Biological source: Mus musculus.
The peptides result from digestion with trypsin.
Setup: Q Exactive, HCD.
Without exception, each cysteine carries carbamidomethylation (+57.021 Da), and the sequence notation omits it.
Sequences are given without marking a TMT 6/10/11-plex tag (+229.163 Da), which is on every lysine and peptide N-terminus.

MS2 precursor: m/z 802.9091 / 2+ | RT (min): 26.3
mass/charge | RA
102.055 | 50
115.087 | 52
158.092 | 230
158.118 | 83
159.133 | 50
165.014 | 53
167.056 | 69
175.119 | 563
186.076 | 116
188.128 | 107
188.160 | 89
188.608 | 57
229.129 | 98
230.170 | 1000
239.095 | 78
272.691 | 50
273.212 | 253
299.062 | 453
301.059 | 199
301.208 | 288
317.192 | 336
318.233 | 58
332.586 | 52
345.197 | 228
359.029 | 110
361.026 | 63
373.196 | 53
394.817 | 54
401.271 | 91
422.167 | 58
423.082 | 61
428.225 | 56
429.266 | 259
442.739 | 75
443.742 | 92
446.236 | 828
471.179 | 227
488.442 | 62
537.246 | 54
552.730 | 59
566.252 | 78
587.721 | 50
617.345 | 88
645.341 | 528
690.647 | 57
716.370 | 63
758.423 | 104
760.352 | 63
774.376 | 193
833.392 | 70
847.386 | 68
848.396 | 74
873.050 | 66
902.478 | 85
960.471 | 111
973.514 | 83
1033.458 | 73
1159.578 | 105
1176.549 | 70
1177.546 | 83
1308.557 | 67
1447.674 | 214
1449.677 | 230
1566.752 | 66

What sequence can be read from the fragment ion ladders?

With a charge of 2+, the precursor at m/z 802.9091 amounts to 1603.804 Da as a neutral molecule.

y ions in order from the C-terminus, measured from water plus a proton (19.018):
y1 175.119: +156.101 = R
y3 317.192: +142.073 = tentatively A + A
y4 446.236: +129.044 = E
y(n) 760.352: +314.116 = a stretch that the mass alone does not identify
y(n) 847.386: +87.034 = S
y(n) 960.471: +113.085 = L/I
y(n) 1176.549: +216.078 = a gap consistent with D + T, or E + S
Gap from the last y ion to MH+: 428.26 = a gap consistent with A + Q, after taking off the terminal +229.16

b ladder (N-terminus first), start = proton (1.007):
b1 301.208: +300.201 = A with the terminal +229.16
b2 429.266: +128.058 = Q
b4 645.341: +216.075 = a gap consistent with D + T, or E + S
b5 758.423: +113.082 = L/I
b7 902.478: +144.055 = a gap consistent with G + S
b8 973.514: +71.036 = A
b(n) 1159.578: +186.064 = a gap consistent with W, or A + D, or E + G

Given the precursor mass, the b ion at 902.478 and the y ion at 760.352 break bonds that are 57.01 apart: G

The steps fix AQ[216.075 Da]LSGA[186.064 Da]E[142.073 Da]R, where a mass stands for residues that they leave open. Any L could be I.

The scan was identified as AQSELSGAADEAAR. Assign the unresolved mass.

- SE: calculated 216.075, observed 216.075
- AD: calculated 186.064, observed 186.064
- AA: calculated 142.074, observed 142.073
Whole peptide: calculated 1603.800 Da, measured 1603.804.

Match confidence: 99%
Peak labels:
- immonium E, 102.055
- y1-NH3+, 158.092
- y1+, 175.119
- y2-NH3+, 229.129
- tag ion, 230.170
- a1+, 273.212
- b1+, 301.208
- y3+, 317.192
- a2+, 401.271
- y4-H2O+, 428.225
- b2+, 429.266
- y4+, 446.236
- a4+, 617.345
- b4+, 645.341
- b5+, 758.423
- y8+, 760.352
- y9+, 847.386
- y9+ iso1, 848.396
- b7+, 902.478
- y10+, 960.471
- b8+, 973.514
- b10+, 1159.578
- y12+, 1176.549
- y12+ iso1, 1177.546